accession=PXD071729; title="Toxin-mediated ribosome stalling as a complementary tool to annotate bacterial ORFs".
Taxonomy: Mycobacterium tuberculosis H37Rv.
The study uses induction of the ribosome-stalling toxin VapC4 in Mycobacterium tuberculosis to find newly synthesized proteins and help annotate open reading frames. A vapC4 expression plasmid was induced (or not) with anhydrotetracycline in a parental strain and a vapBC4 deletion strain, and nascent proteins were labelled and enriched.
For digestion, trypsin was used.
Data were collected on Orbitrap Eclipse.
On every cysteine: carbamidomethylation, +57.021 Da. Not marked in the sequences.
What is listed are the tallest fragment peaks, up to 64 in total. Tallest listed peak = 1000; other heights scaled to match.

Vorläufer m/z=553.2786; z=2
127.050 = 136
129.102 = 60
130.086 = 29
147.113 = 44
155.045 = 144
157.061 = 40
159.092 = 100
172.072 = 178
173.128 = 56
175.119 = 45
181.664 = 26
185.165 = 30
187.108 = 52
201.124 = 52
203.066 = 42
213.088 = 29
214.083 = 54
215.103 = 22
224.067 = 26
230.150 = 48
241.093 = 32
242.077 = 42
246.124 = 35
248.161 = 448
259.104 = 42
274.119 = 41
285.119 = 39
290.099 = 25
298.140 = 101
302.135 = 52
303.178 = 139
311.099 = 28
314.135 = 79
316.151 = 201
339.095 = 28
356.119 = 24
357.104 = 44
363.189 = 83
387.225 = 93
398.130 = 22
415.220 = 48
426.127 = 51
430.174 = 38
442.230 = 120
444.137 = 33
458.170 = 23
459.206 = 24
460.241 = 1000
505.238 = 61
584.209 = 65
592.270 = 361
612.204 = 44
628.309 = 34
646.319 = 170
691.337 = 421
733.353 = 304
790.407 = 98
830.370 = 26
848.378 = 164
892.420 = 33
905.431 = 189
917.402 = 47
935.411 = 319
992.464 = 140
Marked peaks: a2+ = 173.128, y1+ = 175.119, b2+ = 201.124, internal SSD = 290.099, b3-H2O+ = 298.140, internal SDV = 302.135, y3+ = 303.178, b3+ = 316.151, a4+ = 387.225, b4+ = 415.220, y5+ = 505.238, y6+ = 592.270, y7+ = 691.337, y8+ = 790.407, y9+ = 905.431, y10+ = 992.464
Rank 1: LSDVVSSDGAR (99%)
Elemental formula: C44H76N14O19
Precursor mass error: +1.4 ppm
Intensity explained: 31%
Bonds covered: 8 of 10
Taxon: Mycobacterium tuberculosis
Residues the ladder does not order: S7-D8, G9-A10
Another precursor seems to contribute: GNSDSWPDTK, charge 2, m/z 553.74; its peaks: y1+ = 147.113, b2+ = 172.072, y2+ = 248.161, b3+ = 259.104, y3+ = 363.189, y4+ = 460.241, y5+ = 646.319, y6+ = 733.353, y7+ = 848.378, y8+ = 935.411